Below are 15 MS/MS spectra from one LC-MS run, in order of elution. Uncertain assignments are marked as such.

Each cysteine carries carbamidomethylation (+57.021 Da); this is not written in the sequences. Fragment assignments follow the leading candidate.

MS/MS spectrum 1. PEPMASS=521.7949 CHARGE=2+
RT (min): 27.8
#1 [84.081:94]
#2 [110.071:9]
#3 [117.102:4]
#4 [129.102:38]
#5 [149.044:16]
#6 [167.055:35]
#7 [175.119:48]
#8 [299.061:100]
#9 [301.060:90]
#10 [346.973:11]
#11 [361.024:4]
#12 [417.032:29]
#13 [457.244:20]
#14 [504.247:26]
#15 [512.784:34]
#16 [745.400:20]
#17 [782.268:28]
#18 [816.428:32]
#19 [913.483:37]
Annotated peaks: 175.119 = y1 | 504.247 = y5 | 745.400 = y7 | 816.428 = y8 | 913.483 = y9 | 457.244 = y9^2+ | 512.784 = parent-NH3^2+ | 84.081 = Imm-K-NH3
Suggested sequence: KPAQLSGGQR picked at isotope +1
Certainty: 99%
Modified residues: none; Protein's organism: Pseudomonas putida; Order not fixed by the main ion series: Q4-L5, S6-Q9

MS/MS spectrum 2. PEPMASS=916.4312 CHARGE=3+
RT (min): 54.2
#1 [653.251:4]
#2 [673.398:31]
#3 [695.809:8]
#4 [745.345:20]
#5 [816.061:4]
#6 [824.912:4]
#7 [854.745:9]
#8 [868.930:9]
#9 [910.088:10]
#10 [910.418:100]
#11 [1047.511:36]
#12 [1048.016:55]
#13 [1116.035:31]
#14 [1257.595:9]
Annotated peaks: 1257.595 = y12 | 868.930 = y16^2+ | 1047.511 = y20^2+ | 1116.035 = y21^2+ | 816.061 = y23^3+ | 695.809 = b13^2+ | 745.345 = b14^2+ | 910.088 = parent-H2O^3+ | 910.418 = parent-NH3^3+ | 1048.016 = y20^2+ M+1
Suggested sequence: GQDNTHGNSVSHRVPGSIGQCQTPGR picked at isotope +1
Certainty: 60%

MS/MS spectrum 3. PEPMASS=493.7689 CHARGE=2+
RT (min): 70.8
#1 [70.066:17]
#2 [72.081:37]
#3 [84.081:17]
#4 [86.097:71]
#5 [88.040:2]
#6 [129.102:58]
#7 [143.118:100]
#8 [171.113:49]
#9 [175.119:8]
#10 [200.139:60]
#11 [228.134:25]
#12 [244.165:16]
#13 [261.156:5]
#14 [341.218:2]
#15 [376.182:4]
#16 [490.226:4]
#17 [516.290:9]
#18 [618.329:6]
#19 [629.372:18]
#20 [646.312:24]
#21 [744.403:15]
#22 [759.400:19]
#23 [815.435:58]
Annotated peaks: 261.156 = y3 | 376.182 = y4 | 490.226 = y5 | 646.312 = y7 | 759.400 = y8 | 228.134 = b2 | 341.218 = b3 | 129.102 = y1-H2O | 200.139 = a2 | 143.118 = int IG-CO | 171.113 = int IG | 72.081 = Imm-V | 84.081 = Imm-K-NH3 | 86.097 = Imm-L/I
Suggested sequence: NLIGVNN(+0.98)GGK
Certainty: 95%
Modified residues: deamidation on N7; Mass error: +4.0 ppm; Protein's organism: Pseudomonas putida; Order not fixed by the main ion series: N1-L2, G4-V5, G8-K10

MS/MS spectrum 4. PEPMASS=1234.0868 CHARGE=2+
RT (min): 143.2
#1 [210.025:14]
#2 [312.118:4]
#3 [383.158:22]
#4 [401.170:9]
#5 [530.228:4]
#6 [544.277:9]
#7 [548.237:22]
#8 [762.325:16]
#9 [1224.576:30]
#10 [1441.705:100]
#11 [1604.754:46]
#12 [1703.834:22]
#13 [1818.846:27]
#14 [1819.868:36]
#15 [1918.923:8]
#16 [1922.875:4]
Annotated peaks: 544.277 = y4 | 1441.705 = y13 | 1604.754 = y14 | 1703.834 = y15 | 1818.846 = y16 | 401.170 = b4 | 548.237 = b5 | 762.325 = b7 | 312.118 = b3-H2O | 383.158 = b4-H2O | 530.228 = b5-H2O | 1224.576 = parent-NH3^2+
Suggested sequence: EAEAFVDVYPQSGGTRVDYYAK picked at isotope +2
Certainty: 90%
Modified residues: none; Protein's organism: Pseudomonas putida; Order not fixed by the main ion series: E1-A4, P10-D18, Y19-K22

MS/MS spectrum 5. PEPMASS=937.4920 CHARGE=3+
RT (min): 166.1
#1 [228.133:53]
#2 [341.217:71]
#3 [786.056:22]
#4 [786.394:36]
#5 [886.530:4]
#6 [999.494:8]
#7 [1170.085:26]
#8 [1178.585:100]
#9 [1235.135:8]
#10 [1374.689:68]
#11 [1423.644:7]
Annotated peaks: 999.494 = y17^2+ | 1178.585 = y20^2+ | 1235.135 = y21^2+ | 228.133 = b2 | 341.217 = b3
Suggested sequence: INLIPFNPFPHSGYERPSNNAIRR picked at isotope +1
Certainty: 60%

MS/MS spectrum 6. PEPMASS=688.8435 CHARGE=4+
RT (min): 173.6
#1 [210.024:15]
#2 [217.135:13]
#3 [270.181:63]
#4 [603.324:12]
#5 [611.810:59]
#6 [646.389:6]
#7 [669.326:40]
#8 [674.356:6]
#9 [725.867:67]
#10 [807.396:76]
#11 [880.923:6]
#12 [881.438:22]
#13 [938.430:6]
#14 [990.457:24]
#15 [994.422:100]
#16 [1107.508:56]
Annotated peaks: 611.810 = y10^2+ | 669.326 = y11^2+ | 725.867 = y12^2+ | 807.396 = y13^2+ | 880.923 = y14^2+ | 938.430 = y15^2+ | 603.324 = b5 | 674.356 = b6 | 990.457 = b9
Suggested sequence: IRGFEASNDFYLDGIRDDSQYIR picked at isotope +2
Certainty: 90%
Modified residues: none; Protein's organism: Pseudomonas putida; Order not fixed by the main ion series: I1-E5, S7-N8, G14-R23

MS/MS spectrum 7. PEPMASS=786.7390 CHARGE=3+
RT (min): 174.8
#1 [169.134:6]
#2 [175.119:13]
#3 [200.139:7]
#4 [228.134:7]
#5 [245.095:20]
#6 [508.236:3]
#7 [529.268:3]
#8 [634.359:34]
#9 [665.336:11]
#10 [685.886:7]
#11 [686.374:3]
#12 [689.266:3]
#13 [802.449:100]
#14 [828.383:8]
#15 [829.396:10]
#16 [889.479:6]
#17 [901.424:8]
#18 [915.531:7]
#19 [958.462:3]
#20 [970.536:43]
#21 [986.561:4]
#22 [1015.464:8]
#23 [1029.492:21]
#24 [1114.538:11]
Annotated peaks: 634.359 = y5 | 802.449 = y7 | 915.531 = y8 | 986.561 = y9 | 689.266 = b5 | 901.424 = b7 | 1015.464 = b8 | 508.236 = b8^2+ | 1114.538 = b9 | 200.139 = int VQ-CO | 228.134 = int VQ
Suggested sequence: LCHDYIVNVQQAIPAPLNYK picked at isotope +2
Certainty: 30%
Also possible: ICHDYIVNVQQAIPAPLNYK picked at isotope +2 (prob. 30%); LCHDYIVNVQ(+0.98)QAIPAPLNYK picked at isotope +1 (prob. 15%); LCHDYIVNVQQ(+0.98)AIPAPLNYK picked at isotope +1 (prob. 15%)

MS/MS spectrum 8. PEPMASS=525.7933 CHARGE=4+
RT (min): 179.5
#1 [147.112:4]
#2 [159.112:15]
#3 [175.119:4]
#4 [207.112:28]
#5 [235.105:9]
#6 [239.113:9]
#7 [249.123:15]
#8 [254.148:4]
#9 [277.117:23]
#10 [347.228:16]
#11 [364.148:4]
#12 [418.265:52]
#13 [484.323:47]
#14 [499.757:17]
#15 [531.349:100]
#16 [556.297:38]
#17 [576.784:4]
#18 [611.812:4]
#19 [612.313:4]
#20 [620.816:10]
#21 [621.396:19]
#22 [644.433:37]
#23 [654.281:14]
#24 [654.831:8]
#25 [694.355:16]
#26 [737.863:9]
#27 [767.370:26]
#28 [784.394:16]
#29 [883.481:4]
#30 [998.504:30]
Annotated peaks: 147.112 = y1 | 347.228 = y3 | 418.265 = y4 | 531.349 = y5 | 644.433 = y6 | 239.113 = b2 | 654.281 = b6 | 767.370 = b7 | 576.784 = b11^2+ | 654.831 = b13^2+
Suggested sequence: HTQTADLKAGEVGFIIASIK picked at isotope +1
Certainty: 99%
Modified residues: none; Protein's organism: Pseudomonas putida; Order not fixed by the main ion series: H1-T2, Q3-D6, K8-E11, V12-G13, S18-I19

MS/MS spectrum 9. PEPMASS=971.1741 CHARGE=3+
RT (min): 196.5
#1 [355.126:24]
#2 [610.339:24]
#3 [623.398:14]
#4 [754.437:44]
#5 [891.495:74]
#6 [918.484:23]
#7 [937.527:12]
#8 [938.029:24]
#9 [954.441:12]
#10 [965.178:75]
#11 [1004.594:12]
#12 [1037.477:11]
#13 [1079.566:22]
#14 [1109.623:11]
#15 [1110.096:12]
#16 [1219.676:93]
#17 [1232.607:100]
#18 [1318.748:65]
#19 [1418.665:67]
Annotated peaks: 623.398 = y5 | 754.437 = y6 | 891.495 = y7 | 1004.594 = y8 | 1219.676 = y10 | 610.339 = y10^2+ | 1318.748 = y11 | 937.527 = y17^2+ | 1109.623 = y20^2+ | 1037.477 = b10 | 965.178 = parent-NH3^3+ | 938.029 = y17^2+ M+1
Suggested sequence: ASYGADKMNVATLGNVVSQLHMHVIVR picked at isotope +1
Certainty: 80%
Also possible: ASYGADKMNVATLGN(+0.98)VVSQLHMHVIVR (prob. 10%)
Deamidation and a 13C precursor both add about 1 Da.
Protein's organism: Pseudomonas putida

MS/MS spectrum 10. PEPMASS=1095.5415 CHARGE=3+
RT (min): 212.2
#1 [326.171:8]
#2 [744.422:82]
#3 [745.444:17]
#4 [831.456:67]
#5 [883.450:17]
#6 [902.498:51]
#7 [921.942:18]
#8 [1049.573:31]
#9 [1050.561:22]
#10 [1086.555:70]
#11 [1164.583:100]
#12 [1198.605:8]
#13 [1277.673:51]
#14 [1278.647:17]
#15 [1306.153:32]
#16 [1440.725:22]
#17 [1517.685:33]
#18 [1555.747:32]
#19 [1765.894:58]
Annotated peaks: 744.422 = y8 | 831.456 = y9 | 902.498 = y10 | 1049.573 = y11 | 1164.583 = y12 | 1277.673 = y13 | 1440.725 = y14 | 1555.747 = y15 | 1765.894 = y17 | 883.450 = y17^2+ | 1517.685 = b13 | 921.942 = b16^2+ | 326.171 = int PID
Suggested sequence: MDPKRDTVMIDNTPIDYLDFASPVSGLGSK picked at isotope +2
Certainty: 90%
Modified residues: none; Protein's organism: Pseudomonas putida; Order not fixed by the main ion series: M1-T13, P14-I15, P23-K30

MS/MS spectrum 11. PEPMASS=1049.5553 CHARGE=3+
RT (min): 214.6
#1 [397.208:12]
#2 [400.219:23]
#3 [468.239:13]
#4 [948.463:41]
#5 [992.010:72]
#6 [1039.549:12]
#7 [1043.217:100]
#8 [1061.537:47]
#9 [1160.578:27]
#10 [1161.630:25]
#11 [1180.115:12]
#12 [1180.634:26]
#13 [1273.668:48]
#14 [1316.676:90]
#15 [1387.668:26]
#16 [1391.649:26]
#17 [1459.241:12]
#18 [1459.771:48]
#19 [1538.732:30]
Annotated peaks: 1161.630 = y9 | 1180.115 = y20^2+ | 1316.676 = y22^2+ | 1459.241 = y25^2+ | 400.219 = b4 | 948.463 = b17-NH3^2+ | 1043.217 = parent-NH3^3+
Suggested sequence: QVTAISWTELDKNQNALALHDVVIFYR picked at isotope +2
Certainty: 60%

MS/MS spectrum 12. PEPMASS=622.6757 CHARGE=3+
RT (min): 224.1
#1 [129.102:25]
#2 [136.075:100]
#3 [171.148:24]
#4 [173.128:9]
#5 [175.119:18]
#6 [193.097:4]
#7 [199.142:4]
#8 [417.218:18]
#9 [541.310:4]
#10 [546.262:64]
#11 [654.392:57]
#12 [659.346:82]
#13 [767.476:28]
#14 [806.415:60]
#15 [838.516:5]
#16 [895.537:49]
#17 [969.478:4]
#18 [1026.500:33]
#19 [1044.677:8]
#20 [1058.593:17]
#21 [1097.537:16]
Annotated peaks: 175.119 = y1 | 417.218 = y3 | 546.262 = y4 | 659.346 = y5 | 806.415 = y6 | 969.478 = y7 | 1026.500 = y8 | 1097.537 = y9 | 541.310 = b5 | 654.392 = b6 | 767.476 = b7 | 838.516 = b8 | 895.537 = b9 | 1058.593 = b10 | 136.075 = Imm-Y
Suggested sequence: GRDVLLLAGYFLEQNR picked at isotope +2
Certainty: 50%
Also possible: GRDVLLIAGYFLEQNR picked at isotope +2 (prob. 50%)
The I/L forms fit the peaks equally well.

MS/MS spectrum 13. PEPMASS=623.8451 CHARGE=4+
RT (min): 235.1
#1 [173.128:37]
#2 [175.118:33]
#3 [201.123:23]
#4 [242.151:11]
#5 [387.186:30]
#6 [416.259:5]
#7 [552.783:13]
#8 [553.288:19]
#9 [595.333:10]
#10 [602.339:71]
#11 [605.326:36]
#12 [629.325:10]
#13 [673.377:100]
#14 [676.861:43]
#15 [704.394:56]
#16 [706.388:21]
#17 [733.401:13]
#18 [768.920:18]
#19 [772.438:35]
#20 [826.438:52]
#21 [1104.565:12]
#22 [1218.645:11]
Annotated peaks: 175.118 = y1 | 595.333 = y10^2+ | 676.861 = y11^2+ | 733.401 = y12^2+ | 768.920 = y13^2+ | 826.438 = y14^2+ | 387.186 = int TVDA
Suggested sequence: NLKVGQTVDAIYTEVLRVETSR picked at isotope +1
Certainty: 90%
Modified residues: none; Protein's organism: Pseudomonas putida; Order not fixed by the main ion series: N1-V8, T13-S21

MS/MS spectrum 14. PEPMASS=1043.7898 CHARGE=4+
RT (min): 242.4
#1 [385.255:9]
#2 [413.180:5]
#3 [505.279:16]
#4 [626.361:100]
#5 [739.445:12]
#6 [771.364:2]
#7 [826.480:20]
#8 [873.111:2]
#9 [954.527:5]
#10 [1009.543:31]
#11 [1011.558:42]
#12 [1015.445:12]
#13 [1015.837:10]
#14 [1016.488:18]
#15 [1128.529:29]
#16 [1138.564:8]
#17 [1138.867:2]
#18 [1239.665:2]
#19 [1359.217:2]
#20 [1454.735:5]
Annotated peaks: 385.255 = y3 | 626.361 = y6 | 739.445 = y7 | 826.480 = y8 | 954.527 = y9 | 1011.558 = y10 | 1239.665 = y12 | 1015.445 = b10 | 1128.529 = b11 | 1015.837 = b28^3+ | 413.180 = int PWE
Suggested sequence: ATSDHGFAIDLPWELADGKLHVIEVTNDLGQSLPGSPIR picked at isotope +3
Certainty: 85%
Modified residues: none; Protein's organism: Pseudomonas putida; Order not fixed by the main ion series: A1-D10, P12-N27, P34-S36, P37-R39

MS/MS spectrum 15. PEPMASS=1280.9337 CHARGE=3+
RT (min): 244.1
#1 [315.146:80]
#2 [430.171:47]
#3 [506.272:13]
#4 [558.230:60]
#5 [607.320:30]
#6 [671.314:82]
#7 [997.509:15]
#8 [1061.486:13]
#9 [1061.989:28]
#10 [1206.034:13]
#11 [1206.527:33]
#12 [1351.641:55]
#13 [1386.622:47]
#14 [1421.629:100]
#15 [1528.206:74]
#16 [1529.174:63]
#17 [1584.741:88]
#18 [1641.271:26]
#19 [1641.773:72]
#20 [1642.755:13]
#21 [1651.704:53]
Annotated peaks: 607.320 = y5 | 1061.486 = y19^2+ | 1206.034 = y21^2+ | 1421.629 = y25^2+ | 1528.206 = y27^2+ | 1584.741 = y28^2+ | 1641.271 = y29^2+ | 430.171 = b3 | 558.230 = b4 | 671.314 = b5 | 997.509 = b8 | 315.146 = int QW | 1061.989 = y19^2+ M+1 | 1206.527 = y21^2+ M+1 | 1641.773 = y29^2+ M+1
Suggested sequence: DQWQILNVANFVCEPERDGTN(+0.98)SDGCVIINFAQK picked at isotope +2
Certainty: 85%
Modified residues: deamidation on N21; Protein's organism: Pseudomonas putida; Order not fixed by the main ion series: D1-W3, N7-V8, A9-V12, C13-E14, P15-I28, N29-K33

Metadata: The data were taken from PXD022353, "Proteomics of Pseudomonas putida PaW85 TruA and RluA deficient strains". organism=Pseudomonas putida KT2440. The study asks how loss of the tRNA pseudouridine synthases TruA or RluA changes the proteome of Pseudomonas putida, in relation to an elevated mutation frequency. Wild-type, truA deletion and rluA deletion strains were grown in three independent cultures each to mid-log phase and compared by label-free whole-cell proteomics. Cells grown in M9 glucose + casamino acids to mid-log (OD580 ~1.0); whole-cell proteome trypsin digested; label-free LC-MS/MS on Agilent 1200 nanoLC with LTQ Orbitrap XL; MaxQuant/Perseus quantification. Conditions of this sample: strain: PaW85 (KT2440 isogenic); material: whole cells; genotype: wild type; medium: M9 glucose + casamino acids; time: mid-log phase. Protein cleavage by trypsin. The mass spectrometer was LTQ Orbitrap XL.